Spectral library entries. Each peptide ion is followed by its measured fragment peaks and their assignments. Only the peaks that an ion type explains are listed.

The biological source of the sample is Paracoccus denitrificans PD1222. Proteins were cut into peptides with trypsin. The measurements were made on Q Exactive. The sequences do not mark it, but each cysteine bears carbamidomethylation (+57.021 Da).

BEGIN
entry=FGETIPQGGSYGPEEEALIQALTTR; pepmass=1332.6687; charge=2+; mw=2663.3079
# m/z	RA	annotation
205.097	0.04	b2
226.119	0.09	int(PQ)
334.140	0.07	b3
377.215	0.18	y3
417.177	0.31	b4-H2O
427.190	0.05	int(PQGGS)
435.188	0.17	b4
490.304	0.06	y4
520.276	0.23	a5
530.259	0.19	b5-H2O
548.272	0.07	b5
561.338	0.07	y5
689.394	0.28	y6
802.478	0.18	y7
915.563	0.05	y8
986.606	0.08	y9
1059.031	0.59	y20 2+
1115.648	0.08	y10
1470.786	0.17	y13
1527.800	0.27	y14
1690.849	0.20	y15
1834.902	0.09	y17
1891.949	0.22	y18
2117.059	1.00	y20
END
P(correct): 90%

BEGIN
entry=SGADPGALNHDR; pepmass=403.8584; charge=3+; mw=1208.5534
# m/z	RA	annotation
86.097	0.88	imm(L/I)
101.072	0.22	int(GA-CO)
110.072	0.55	imm(H)
117.066	0.25	a2
129.066	0.22	int(GA)
145.061	1.00	b2
155.082	0.23	int(PG)
175.119	0.86	y1
216.099	0.22	b3
226.119	0.24	int(PGA)
431.712	0.14	y8-NH3 2+
440.226	0.96	y8 2+
541.256	0.19	y4
654.335	0.21	y5
782.394	0.65	y7
END
P(correct): 99%